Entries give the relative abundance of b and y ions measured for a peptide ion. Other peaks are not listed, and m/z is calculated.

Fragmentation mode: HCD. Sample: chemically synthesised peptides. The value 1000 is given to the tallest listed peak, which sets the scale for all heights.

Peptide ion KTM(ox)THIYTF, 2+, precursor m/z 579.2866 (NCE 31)
[166.0863,407] [y1+];
[267.1339,710] [y2+];
[308.1496,307] [b5++];
[364.6916,357] [b6++];
[430.1973,69] [y3+];
[446.2233,229] [b7++];
[496.7471,144] [b8++];
[615.2919,1000] [b5+];
[728.3760,542] [b6+];
[891.4393,184] [b7+];
[1029.4709,113] [y8+]

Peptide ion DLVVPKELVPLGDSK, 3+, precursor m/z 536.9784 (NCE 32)
[147.1128,28] [y1+];
[229.1183,269] [b2+];
[234.1448,265] [y2+];
[308.6687,360] [y6++];
[328.1867,210] [b3+];
[349.1718,25] [y3+];
[358.2029,8] [y7++];
[391.2263,6] [b7++];
[406.1932,195] [y4+];
[427.2551,45] [b4+];
[447.7684,4] [b8++];
[519.2773,154] [y5+];
[524.3079,8] [b5+];
[543.3137,49] [y10++];
[591.8401,297] [y11++];
[616.3301,1000] [y6+];
[641.3743,77] [y12++];
[652.4028,6] [b6+];
[690.9085,40] [y13++];
[715.3985,53] [y7+];
[781.4454,157] [b7+];
[828.4825,43] [y8+];
[894.5295,262] [b8+];
[957.5251,81] [y9+];
[993.5979,39] [b9+];
[1085.6201,21] [y10+];
[1182.6729,36] [y11+]

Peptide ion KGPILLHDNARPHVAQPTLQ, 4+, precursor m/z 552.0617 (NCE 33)
[147.0764,1000] [y1+];
[186.1237,18] [b2+];
[260.1605,233] [y2+];
[380.2474,21] [b7++];
[396.2605,12] [b4+];
[438.2543,34] [b12+++];
[458.2609,25] [y4+];
[483.9406,97] [b13+++];
[494.7823,8] [b9++];
[509.3446,25] [b5+];
[516.9634,128] [b14+++];
[540.6425,280] [b15+++];
[583.3287,771] [b16+++];
[608.3515,30] [b11++];
[615.6796,25] [b17+++];
[622.4286,40] [b6+];
[649.3621,53] [b18+++];
[725.4073,190] [b13++];
[759.4875,14] [b7+];
[774.9415,88] [b14++];
[810.4601,397] [b15++];
[874.4894,479] [b16++];
[973.5396,29] [b18++]

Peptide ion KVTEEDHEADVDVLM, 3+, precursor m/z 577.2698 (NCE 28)
[150.0583,303] [y1+];
[228.1707,11] [b2+];
[263.1424,113] [y2+];
[420.1983,6] [b7++];
[458.2609,7] [b4+];
[484.7196,9] [b8++];
[520.2382,21] [b9++];
[577.7516,58] [b10++];
[627.2858,85] [b11++];
[684.7993,1000] [b12++];
[702.3304,10] [b6+];
[734.3336,430] [b13++];
[790.8755,63] [b14++];
[839.3893,10] [b7+];
[968.4319,7] [b8+];
[1039.4691,9] [b9+];
[1154.4960,7] [b10+];
[1368.5914,21] [b12+]

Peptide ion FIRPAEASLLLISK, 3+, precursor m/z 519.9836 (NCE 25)
[147.1128,42] [y1+];
[209.1341,4] [b3++];
[230.6601,7] [y4++];
[234.1448,194] [y2+];
[261.1598,78] [b2+];
[287.2021,57] [y5++];
[293.1790,33] [b5++];
[343.7442,88] [y6++];
[347.2289,249] [y3+];
[357.7003,277] [b6++];
[387.2602,80] [y7++];
[393.2189,315] [b7++];
[417.2609,58] [b3+];
[436.7349,254] [b8++];
[460.3130,561] [y4+];
[493.2769,133] [b9++];
[514.3137,399] [b4+];
[549.8190,120] [b10++];
[571.3450,28] [y11++];
[573.3970,1000] [y5+];
[585.3508,123] [b5+];
[606.3610,45] [b11++];
[649.3956,417] [y12++];
[662.9030,6] [b12++];
[686.4811,417] [y6+];
[705.9376,152] [y13++];
[714.3933,527] [b6+];
[773.5131,517] [y7+];
[785.4304,373] [b7+];
[844.5502,203] [y8+];
[872.4625,420] [b8+];
[973.5928,7] [y9+];
[985.5466,238] [b9+];
[1098.6306,49] [b10+];
[1211.7147,8] [b11+]

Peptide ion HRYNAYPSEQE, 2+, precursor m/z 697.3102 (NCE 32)
[148.0604,68] [y1+];
[276.1190,140] [y2+];
[294.1673,75] [b2+];
[321.6590,46] [b5++];
[403.1906,141] [b6++];
[405.1616,20] [y3+];
[451.7170,57] [b7++];
[457.2306,13] [b3+];
[492.1936,20] [y4+];
[495.2330,65] [b8++];
[559.7543,76] [b9++];
[589.2464,383] [y5+];
[623.7836,58] [b10++];
[642.3107,210] [b5+];
[752.3098,45] [y6+];
[805.3740,1000] [b6+];
[902.4268,25] [b7+];
[989.4588,72] [b8+];
[1118.5013,233] [b9+];
[1246.5599,14] [b10+];
[1256.5542,15] [y10+]

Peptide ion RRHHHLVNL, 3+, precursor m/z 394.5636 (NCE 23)
[132.1019,160] [y1+];
[246.1448,155] [y2+];
[362.6967,242] [b5++];
[419.2388,385] [b6++];
[468.7730,839] [b7++];
[525.7944,1000] [b8++]

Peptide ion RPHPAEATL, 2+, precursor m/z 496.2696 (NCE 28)
[132.1019,180] [y1+];
[233.1496,477] [y2+];
[244.6400,20] [b4++];
[254.1611,1000] [b2+];
[280.1586,100] [b5++];
[304.1867,42] [y3+];
[344.6799,419] [b6++];
[380.1985,661] [b7++];
[391.2201,406] [b3+];
[430.7223,341] [b8++];
[559.3099,153] [b5+];
[601.3192,199] [y6+];
[688.3525,327] [b6+];
[738.3781,258] [y7+];
[759.3896,732] [b7+];
[860.4373,297] [b8+]